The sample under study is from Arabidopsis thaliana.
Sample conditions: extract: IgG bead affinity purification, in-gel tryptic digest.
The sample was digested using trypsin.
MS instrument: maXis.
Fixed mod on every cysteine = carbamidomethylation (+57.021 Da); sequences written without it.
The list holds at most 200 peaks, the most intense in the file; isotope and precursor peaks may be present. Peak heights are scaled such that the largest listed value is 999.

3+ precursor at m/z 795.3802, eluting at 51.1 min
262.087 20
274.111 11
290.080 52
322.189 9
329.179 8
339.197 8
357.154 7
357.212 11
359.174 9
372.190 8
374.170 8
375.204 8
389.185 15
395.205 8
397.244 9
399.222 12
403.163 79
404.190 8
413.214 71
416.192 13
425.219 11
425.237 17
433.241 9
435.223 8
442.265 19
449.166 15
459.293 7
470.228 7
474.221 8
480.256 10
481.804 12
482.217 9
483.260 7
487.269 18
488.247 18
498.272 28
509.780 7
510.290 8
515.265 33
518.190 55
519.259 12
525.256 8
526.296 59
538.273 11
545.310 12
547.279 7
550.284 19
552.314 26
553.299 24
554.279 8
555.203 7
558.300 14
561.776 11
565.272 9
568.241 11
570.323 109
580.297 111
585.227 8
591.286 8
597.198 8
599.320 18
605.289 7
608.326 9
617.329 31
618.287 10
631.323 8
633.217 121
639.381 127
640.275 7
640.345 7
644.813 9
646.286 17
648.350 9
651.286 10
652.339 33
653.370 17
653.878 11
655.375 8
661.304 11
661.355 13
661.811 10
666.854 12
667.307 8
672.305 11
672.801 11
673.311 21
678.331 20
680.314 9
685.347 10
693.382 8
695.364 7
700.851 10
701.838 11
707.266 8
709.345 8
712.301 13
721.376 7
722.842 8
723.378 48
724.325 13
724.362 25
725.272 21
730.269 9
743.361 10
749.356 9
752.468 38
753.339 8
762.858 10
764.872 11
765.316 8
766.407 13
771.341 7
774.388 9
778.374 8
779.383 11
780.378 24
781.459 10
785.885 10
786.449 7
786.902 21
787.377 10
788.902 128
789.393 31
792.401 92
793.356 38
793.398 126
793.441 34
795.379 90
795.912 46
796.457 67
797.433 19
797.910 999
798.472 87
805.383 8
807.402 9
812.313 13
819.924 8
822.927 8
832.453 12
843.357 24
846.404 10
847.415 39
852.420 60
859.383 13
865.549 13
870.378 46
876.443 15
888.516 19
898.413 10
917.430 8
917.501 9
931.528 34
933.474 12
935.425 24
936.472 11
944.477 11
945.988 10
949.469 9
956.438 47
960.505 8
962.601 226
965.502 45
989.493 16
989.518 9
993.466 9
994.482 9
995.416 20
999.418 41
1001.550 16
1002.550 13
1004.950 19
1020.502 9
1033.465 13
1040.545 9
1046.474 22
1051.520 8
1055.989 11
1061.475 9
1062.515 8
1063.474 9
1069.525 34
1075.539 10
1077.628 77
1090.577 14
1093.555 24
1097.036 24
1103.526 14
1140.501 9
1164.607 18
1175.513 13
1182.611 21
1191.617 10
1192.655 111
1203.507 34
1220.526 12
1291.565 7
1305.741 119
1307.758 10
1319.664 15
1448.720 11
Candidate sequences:
  MVQGVYSDDPQAQLEATTQFR: 90%
Calculated mass: 2383.1114 Da; Mass error: +3.1 ppm; Explained intensity: 11%; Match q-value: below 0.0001; Measured neutral mass: 2383.119 Da
Assignments:
mz,ion
322.189,y2
359.174,b3
416.192,b4
483.260,y8 2+
487.269,a5
515.265,b5
538.273,y9-H2O 2+
547.279,y9 2+
652.339,y5
661.304,b6-NH3
678.331,b6
695.364,y12 2+
723.378,y6
795.379,p 3+
852.420,y7
935.425,y16 2+
965.502,y8
995.416,b9
1004.950,y18-NH3 2+
1075.539,y9-H2O
1093.555,y9
1164.607,y10
1203.507,b11-NH3
1220.526,b11
1291.565,b12